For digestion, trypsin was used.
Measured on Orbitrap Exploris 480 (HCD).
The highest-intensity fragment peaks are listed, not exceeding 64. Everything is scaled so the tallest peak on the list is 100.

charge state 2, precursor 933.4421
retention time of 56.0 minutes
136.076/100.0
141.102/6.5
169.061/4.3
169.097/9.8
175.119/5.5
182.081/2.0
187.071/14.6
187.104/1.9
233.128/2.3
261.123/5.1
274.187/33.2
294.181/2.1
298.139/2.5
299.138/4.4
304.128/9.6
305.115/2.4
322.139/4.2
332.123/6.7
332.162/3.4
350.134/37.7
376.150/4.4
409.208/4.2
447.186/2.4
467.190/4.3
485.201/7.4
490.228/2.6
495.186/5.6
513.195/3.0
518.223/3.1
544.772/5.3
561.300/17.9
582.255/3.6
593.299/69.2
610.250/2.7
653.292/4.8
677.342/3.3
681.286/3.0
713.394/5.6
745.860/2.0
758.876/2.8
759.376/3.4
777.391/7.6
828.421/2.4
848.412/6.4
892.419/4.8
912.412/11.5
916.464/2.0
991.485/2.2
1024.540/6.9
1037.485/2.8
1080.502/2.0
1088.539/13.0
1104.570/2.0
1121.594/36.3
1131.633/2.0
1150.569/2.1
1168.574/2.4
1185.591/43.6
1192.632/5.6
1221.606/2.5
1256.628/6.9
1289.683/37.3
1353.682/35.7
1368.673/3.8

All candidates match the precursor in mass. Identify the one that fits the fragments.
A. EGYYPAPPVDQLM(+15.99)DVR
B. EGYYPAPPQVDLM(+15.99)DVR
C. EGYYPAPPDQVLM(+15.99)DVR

Answer: A, EGYYPAPPVDQLM(+15.99)DVR. The matched b and y ions number 18 for A, 16 for B and 16 for C.

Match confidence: 0.99
Peak identities: y1 = 175.119, y2 = 274.187, y6 = 777.391, y7 = 892.419, y8 = 991.485, y9 = 1088.539, y9^2+ = 544.772, y10 = 1185.591, y10^2+ = 593.299, y11 = 1256.628, y12 = 1353.682, y12^2+ = 677.342, y13^2+ = 758.876, b2 = 187.071, b3 = 350.134, b4 = 513.195, b5 = 610.250, b6 = 681.286, y6-CH4SO = 713.394, y6-H2O = 759.376, y7-CH4SO = 828.421, y9-CH4SO = 1024.540, y10-CH4SO = 1121.594, y10-NH3 = 1168.574, y10-CH4SO^2+ = 561.300, y11-CH4SO = 1192.632, y12-CH4SO = 1289.683, b2-H2O = 169.061, b3-H2O = 332.123, b4-H2O = 495.186, a3 = 322.139, a4 = 485.201, a5 = 582.255, a6 = 653.292, PA-CO internal = 141.102, PA internal = 169.097, YP-CO internal = 233.128, YP internal = 261.123, PPV internal = 294.181, YPA internal = 332.162, LM(+15.99)D internal = 376.150, PPVD internal = 409.208, immonium Y = 136.076